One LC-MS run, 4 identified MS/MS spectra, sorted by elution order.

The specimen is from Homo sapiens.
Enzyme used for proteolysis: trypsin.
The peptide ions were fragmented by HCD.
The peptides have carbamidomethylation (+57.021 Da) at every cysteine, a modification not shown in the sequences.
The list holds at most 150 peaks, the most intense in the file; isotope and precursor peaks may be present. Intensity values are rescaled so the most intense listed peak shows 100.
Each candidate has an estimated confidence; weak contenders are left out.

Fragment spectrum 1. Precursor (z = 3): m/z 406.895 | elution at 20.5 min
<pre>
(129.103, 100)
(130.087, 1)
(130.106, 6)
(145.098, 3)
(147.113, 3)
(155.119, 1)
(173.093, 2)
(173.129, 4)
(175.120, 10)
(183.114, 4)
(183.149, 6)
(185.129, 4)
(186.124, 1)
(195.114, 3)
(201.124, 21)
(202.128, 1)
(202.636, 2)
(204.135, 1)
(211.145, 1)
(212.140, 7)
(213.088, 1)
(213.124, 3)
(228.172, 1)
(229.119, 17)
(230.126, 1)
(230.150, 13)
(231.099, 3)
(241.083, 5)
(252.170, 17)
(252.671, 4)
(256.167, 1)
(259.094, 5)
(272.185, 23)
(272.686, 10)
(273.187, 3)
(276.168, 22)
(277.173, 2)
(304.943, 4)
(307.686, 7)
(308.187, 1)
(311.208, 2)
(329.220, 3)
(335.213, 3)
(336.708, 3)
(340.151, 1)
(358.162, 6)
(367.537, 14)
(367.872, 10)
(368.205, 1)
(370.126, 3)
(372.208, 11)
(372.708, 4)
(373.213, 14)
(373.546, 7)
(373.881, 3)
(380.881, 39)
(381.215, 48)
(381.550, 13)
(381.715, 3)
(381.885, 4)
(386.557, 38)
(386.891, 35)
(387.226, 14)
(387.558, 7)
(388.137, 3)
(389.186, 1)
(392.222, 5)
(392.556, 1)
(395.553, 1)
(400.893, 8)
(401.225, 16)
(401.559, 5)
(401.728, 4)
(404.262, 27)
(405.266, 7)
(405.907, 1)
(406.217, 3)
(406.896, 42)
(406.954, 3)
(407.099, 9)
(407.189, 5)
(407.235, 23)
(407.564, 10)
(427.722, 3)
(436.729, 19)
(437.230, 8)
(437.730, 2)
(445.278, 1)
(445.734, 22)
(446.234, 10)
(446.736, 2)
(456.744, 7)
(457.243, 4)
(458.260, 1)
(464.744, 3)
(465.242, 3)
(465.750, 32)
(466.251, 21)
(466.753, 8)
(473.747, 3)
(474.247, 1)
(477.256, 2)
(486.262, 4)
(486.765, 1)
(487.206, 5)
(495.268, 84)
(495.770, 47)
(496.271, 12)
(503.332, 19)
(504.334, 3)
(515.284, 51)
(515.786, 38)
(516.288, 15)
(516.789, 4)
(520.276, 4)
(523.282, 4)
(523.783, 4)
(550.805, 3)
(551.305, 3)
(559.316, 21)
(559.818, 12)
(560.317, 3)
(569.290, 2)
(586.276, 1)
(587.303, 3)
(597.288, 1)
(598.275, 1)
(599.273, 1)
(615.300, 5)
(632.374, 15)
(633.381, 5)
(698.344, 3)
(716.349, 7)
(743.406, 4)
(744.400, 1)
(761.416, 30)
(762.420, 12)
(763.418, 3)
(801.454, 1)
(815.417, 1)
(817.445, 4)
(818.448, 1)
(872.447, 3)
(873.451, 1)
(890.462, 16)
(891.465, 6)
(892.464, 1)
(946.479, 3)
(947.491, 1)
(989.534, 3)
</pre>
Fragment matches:
- 175.12: y1 +R
- 276.17: y2 +T
- 404.26: y3 +K
- 202.64: y3++
- 503.33: y4 +V
- 252.17: y4++
- 632.37: y5 +E
- 761.42: y6 +E
- 381.22: y6++
- 890.46: y7 +E
- 445.73: y7++
- 989.53: y8 +V
- 495.27: y8++
- 559.32: y9++ +K
- 373.21: y9+++
- 230.15: b2 +TK
- 329.22: b3 +V
- 458.26: b4 +E
- 587.30: b5 +E
- 716.35: b6 +E
- 815.42: b7 +V
- 307.69: y5-H2O++
- 743.41: y6-H2O
- 372.21: y6-H2O++
- 872.45: y7-H2O
- 436.73: y7-H2O++
- 486.26: y8-H2O++
- 550.81: y9-NH3++
- 212.14: b2-H2O
- 213.12: b2-NH3
- 311.21: b3-H2O
- 569.29: b5-H2O
- 698.34: b6-H2O
- 400.89: prec-H2O+++
- 406.90: prec+++
- 201.12: internal-VE-CO
- 228.17: internal-KV
- 229.12: internal-VE
- 231.10: internal-EE-CO
- 241.08: internal-EE-H2O
- 259.09: internal-EE
- 340.15: internal-VEE-H2O
- 358.16: internal-VEE
- 370.13: internal-EEE-H2O
- 388.14: internal-EEE
- 487.21: internal-VEEE
- 202.13: internal-VE-CO isotope
- 252.67: y4++ isotope
- 277.17: y2 isotope
- 308.19: y5-H2O++ isotope
- 372.71: y6-H2O++ isotope
- 373.55: y9+++ isotope
- 373.88: y9+++ 2nd isotope
- 381.72: y6++ isotope
- 405.27: y3 isotope
- 437.23: y7-H2O++ isotope
- 437.73: y7-H2O++ 2nd isotope
- 446.23: y7++ isotope
- 446.74: y7++ 2nd isotope
- 486.77: y8-H2O++ isotope
- 495.77: y8++ isotope
- 496.27: y8++ 2nd isotope
- 504.33: y4 isotope
- 551.31: y9-NH3++ isotope
- 559.82: y9++ isotope
- 560.32: y9++ 2nd isotope
- 633.38: y5 isotope
- 762.42: y6 isotope
- 763.42: y6 2nd isotope
- 873.45: y7-H2O isotope
- 891.47: y7 isotope
- 892.46: y7 2nd isotope
Candidate sequences:
1) TKVEEEVKTR (confidence 99%)
Share of listed intensity explained: 52%
Bonds covered: 9 of 9

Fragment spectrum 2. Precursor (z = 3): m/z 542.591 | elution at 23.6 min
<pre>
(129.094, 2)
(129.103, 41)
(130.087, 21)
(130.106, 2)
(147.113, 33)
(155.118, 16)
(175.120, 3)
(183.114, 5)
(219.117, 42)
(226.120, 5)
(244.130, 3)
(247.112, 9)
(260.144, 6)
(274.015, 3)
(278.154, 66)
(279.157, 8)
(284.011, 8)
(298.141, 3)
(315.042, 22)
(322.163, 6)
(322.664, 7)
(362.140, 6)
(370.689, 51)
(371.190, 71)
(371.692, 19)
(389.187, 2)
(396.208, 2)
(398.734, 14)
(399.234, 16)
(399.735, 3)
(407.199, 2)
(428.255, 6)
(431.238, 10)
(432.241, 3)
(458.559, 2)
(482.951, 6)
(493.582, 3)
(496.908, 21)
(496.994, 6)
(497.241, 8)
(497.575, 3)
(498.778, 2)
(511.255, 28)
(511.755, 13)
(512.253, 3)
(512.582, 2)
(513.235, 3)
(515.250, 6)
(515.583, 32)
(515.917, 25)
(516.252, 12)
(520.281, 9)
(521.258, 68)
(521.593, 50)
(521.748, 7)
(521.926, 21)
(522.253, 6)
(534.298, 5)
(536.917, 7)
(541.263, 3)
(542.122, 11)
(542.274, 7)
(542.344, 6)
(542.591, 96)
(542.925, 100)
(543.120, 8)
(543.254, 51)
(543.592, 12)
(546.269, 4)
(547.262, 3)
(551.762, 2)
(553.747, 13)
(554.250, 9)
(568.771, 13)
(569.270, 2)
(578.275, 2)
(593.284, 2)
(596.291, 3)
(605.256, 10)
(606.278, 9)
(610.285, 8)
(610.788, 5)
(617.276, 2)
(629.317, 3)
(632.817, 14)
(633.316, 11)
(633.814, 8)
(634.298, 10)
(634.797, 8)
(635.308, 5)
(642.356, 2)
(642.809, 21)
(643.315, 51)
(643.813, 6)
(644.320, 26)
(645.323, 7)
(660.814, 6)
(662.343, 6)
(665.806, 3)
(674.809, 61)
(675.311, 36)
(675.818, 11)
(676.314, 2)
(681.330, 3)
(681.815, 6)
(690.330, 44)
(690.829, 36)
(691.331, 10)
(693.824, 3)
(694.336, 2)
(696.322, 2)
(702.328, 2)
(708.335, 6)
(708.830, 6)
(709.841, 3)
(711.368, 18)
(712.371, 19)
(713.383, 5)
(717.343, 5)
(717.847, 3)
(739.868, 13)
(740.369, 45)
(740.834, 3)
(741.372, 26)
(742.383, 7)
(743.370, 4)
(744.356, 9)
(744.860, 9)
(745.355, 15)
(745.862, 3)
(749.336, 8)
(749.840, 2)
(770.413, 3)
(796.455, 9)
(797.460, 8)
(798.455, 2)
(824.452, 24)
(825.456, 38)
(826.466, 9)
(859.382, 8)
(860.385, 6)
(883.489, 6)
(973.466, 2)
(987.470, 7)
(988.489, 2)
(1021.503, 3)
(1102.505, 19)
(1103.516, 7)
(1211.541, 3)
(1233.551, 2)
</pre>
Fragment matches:
- 147.11: y1 +K
- 278.15: y2 +M
- 407.20: y3 +E
- 520.28: y4 +I
- 396.21: y6++ +RD
- 1021.50: y8 +TE
- 511.26: y8++
- 568.77: y9++ +D
- 632.82: y10++ +K
- 690.33: y11++ +D
- 739.87: y12++ +V
- 493.58: y12+++
- 247.11: b2 +M[Oxidation]V
- 362.14: b3 +D
- 605.26: b5 +KD
- 553.75: b9++
- 610.29: b10++ +I
- 674.81: b11++ +E
- 129.10: y1-H2O
- 130.09: y1-NH3
- 260.14: y2-H2O
- 389.19: y3-H2O
- 681.33: y11-H2O++
- 681.82: y11-NH3++
- 183.11: b2-CH4SO
- 298.14: b3-CH4SO
- 541.26: b5-CH4SO
- 665.81: b11-H2O++
- 219.12: a2
- 521.26: prec-CH4SO+++
- 536.92: prec-NH3+++
- 542.59: prec+++
- 130.11: y1-H2O isotope
- 279.16: y2 isotope
- 511.76: y8++ isotope
- 512.25: y8++ 2nd isotope
- 521.59: prec-CH4SO+++ isotope
- 521.93: prec-CH4SO+++ 2nd isotope
- 542.93: prec+++ isotope
- 543.25: prec+++ 2nd isotope
- 543.59: prec+++ 3rd isotope
- 554.25: b9++ isotope
- 569.27: y9++ isotope
- 610.79: b10++ isotope
- 633.32: y10++ isotope
- 633.81: y10++ 2nd isotope
- 675.31: b11++ isotope
- 675.82: b11++ 2nd isotope
- 676.31: b11++ 3rd isotope
- 690.83: y11++ isotope
- 691.33: y11++ 2nd isotope
Candidate sequences:
1) M[Oxidation]VDKDTERDIEMK (confidence 99%)
Share of listed intensity explained: 51%
Bonds covered: 10 of 12

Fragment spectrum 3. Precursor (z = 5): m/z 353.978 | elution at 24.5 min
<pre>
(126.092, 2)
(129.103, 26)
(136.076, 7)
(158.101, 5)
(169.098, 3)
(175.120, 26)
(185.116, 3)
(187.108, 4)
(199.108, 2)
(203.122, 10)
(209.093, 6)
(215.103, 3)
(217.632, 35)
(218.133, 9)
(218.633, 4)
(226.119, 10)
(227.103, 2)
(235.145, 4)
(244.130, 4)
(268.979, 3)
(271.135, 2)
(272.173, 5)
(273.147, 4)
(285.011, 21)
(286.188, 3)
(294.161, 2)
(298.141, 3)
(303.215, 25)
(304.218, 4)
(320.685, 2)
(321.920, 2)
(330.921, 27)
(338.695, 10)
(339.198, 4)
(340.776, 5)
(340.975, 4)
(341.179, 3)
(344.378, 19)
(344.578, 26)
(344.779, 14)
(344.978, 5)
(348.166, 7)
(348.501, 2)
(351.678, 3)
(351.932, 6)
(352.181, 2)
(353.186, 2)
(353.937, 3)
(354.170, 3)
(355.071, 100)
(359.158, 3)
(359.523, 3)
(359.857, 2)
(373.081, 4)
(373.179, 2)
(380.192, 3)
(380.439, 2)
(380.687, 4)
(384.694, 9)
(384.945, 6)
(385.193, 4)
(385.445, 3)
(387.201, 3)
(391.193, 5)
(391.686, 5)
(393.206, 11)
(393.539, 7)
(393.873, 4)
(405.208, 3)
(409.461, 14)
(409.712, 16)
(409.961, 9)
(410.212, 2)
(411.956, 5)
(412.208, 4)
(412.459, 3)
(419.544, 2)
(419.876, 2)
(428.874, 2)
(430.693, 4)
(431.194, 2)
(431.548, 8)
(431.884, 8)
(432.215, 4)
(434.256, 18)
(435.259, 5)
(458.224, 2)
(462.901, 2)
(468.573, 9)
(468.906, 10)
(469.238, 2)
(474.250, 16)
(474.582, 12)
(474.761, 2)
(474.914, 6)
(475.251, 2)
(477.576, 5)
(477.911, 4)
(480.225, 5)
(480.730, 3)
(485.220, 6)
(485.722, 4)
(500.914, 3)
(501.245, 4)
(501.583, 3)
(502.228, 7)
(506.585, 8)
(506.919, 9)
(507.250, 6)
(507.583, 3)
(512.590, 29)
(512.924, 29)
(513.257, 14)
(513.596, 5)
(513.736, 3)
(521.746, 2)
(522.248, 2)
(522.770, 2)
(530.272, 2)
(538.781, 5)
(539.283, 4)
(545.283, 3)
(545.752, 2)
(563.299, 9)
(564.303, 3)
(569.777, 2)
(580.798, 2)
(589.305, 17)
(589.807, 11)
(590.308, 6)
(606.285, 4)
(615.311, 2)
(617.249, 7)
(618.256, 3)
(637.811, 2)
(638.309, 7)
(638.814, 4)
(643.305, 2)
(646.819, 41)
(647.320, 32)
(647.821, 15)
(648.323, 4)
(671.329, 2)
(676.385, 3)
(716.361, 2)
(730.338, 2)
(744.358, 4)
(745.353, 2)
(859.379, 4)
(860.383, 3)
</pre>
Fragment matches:
- 175.12: y1 +R
- 303.22: y2 +K
- 434.26: y3 +M
- 217.63: y3++
- 563.30: y4 +E
- 676.39: y5 +I
- 338.70: y5++
- 538.78: y8++ +ERD
- 359.52: y8+++
- 589.31: y9++ +T
- 393.21: y9+++
- 646.82: y10++ +D
- 431.55: y10+++
- 474.25: y11+++ +K
- 512.59: y12+++ +D
- 545.75: b9++
- 286.19: y2-NH3
- 545.28: y4-H2O
- 273.15: y4-H2O++
- 387.20: y6-H2O++
- 530.27: y8-NH3++
- 580.80: y9-NH3++
- 637.81: y10-H2O++
- 638.31: y10-NH3++
- 203.12: a2
- 187.11: internal-VD-CO
- 215.10: internal-VD
- 244.13: internal-DK
- 359.16: internal-DKD
- 458.22: internal-VDKD
- 502.23: internal-DTER
- 218.13: y3++ isotope
- 218.63: y3++ 2nd isotope
- 304.22: y2 isotope
- 339.20: y5++ isotope
- 359.86: y8+++ isotope
- 393.54: y9+++ isotope
- 393.87: y9+++ 2nd isotope
- 431.88: y10+++ isotope
- 432.22: y10+++ 2nd isotope
- 435.26: y3 isotope
- 474.58: y11+++ isotope
- 474.91: y11+++ 2nd isotope
- 475.25: y11+++ 3rd isotope
- 512.92: y12+++ isotope
- 513.26: y12+++ 2nd isotope
- 513.60: y12+++ 3rd isotope
- 539.28: y8++ isotope
- 564.30: y4 isotope
- 589.81: y9++ isotope
- 590.31: y9++ 2nd isotope
- 638.81: y10-NH3++ isotope
- 647.32: y10++ isotope
- 647.82: y10++ 2nd isotope
- 648.32: y10++ 3rd isotope
Candidate sequences:
1) MVDKDTERDIEMKR (confidence 99%)
Share of listed intensity explained: 46%
Bonds covered: 10 of 13

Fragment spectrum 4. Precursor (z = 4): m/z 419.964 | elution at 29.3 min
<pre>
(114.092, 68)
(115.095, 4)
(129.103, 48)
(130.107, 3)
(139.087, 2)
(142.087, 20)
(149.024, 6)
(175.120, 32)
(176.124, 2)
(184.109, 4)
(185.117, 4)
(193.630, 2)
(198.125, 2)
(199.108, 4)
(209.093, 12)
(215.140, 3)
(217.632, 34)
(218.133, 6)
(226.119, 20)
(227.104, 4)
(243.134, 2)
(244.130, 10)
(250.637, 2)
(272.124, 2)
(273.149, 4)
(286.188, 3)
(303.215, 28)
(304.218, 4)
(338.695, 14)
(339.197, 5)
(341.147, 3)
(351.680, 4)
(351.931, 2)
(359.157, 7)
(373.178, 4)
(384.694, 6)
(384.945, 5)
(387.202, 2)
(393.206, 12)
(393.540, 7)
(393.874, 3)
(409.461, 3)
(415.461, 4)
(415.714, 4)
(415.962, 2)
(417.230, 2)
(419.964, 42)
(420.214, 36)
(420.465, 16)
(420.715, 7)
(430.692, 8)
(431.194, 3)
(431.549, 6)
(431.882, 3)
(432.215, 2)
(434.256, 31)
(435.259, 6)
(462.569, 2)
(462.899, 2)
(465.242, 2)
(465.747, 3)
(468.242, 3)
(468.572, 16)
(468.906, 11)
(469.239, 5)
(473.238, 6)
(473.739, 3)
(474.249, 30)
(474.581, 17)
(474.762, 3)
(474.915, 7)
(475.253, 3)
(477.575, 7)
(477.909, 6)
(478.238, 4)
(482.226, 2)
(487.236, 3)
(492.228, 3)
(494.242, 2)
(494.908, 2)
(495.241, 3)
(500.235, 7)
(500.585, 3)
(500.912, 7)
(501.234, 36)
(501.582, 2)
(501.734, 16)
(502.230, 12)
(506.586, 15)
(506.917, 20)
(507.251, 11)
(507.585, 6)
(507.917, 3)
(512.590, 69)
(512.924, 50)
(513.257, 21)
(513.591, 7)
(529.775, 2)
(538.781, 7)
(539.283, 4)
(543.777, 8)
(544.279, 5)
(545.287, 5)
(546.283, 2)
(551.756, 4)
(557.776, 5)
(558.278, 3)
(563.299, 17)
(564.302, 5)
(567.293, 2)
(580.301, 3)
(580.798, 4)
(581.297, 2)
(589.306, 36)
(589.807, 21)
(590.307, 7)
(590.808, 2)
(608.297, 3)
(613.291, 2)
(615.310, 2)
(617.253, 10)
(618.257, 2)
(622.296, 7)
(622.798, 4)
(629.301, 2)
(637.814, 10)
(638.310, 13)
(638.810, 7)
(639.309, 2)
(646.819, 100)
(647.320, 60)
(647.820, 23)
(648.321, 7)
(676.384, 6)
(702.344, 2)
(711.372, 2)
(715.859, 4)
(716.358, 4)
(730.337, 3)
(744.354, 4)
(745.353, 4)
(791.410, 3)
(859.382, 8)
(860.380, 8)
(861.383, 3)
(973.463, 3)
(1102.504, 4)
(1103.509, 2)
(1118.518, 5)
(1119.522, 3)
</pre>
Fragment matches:
- 175.12: y1 +R
- 303.22: y2 +K
- 434.26: y3 +M
- 217.63: y3++
- 563.30: y4 +E
- 676.38: y5 +I
- 338.70: y5++
- 791.41: y6 +D
- 538.78: y8++ +ER
- 589.31: y9++ +T
- 393.21: y9+++
- 646.82: y10++ +D
- 431.55: y10+++
- 474.25: y11+++ +K
- 512.59: y12+++ +D
- 384.69: y12++++
- 142.09: b1 +[Acetyl]-V
- 500.24: b4 +DKD
- 501.23: b8++
- 557.78: b9++ +I
- 622.30: b10++ +E
- 501.58: b12+++ +MK
- 286.19: y2-NH3
- 417.23: y3-NH3
- 545.29: y4-H2O
- 273.15: y4-H2O++
- 387.20: y6-H2O++
- 465.75: y7-NH3++
- 529.78: y8-H2O++
- 580.30: y9-H2O++
- 580.80: y9-NH3++
- 637.81: y10-H2O++
- 638.31: y10-NH3++
- 482.23: b4-H2O
- 492.23: b8-H2O++
- 613.29: b10-H2O++
- 114.09: a1
- 415.46: prec-H2O++++
- 419.96: prec++++
- 215.14: internal-IE-CO
- 243.13: internal-IE
- 244.13: internal-DK
- 359.16: internal-DKD
- 502.23: internal-DTER
- 115.10: a1 isotope
- 176.12: y1 isotope
- 218.13: y3++ isotope
- 304.22: y2 isotope
- 339.20: y5++ isotope
- 384.95: y12++++ isotope
- 393.54: y9+++ isotope
- 393.87: y9+++ 2nd isotope
- 415.71: prec-H2O++++ isotope
- 415.96: prec-H2O++++ 2nd isotope
- 420.21: prec++++ isotope
- 420.47: prec++++ 2nd isotope
- 420.72: prec++++ 3rd isotope
- 431.88: y10+++ isotope
- 432.22: y10+++ 2nd isotope
- 435.26: y3 isotope
- 474.58: y11+++ isotope
- 474.92: y11+++ 2nd isotope
- 475.25: y11+++ 3rd isotope
- 501.73: b8++ isotope
- 512.92: y12+++ isotope
- 513.26: y12+++ 2nd isotope
- 513.59: y12+++ 3rd isotope
- 539.28: y8++ isotope
- 558.28: b9++ isotope
- 564.30: y4 isotope
- 581.30: y9-NH3++ isotope
- 589.81: y9++ isotope
- 590.31: y9++ 2nd isotope
- 590.81: y9++ 3rd isotope
- 622.80: b10++ isotope
- 638.81: y10-NH3++ isotope
- 639.31: y10-NH3++ 2nd isotope
- 647.32: y10++ isotope
- 647.82: y10++ 2nd isotope
- 648.32: y10++ 3rd isotope
Candidate sequences:
1) [Acetyl]-VDKDTERDIEMKR (confidence 99%)
Share of listed intensity explained: 74%
Bonds covered: 11 of 12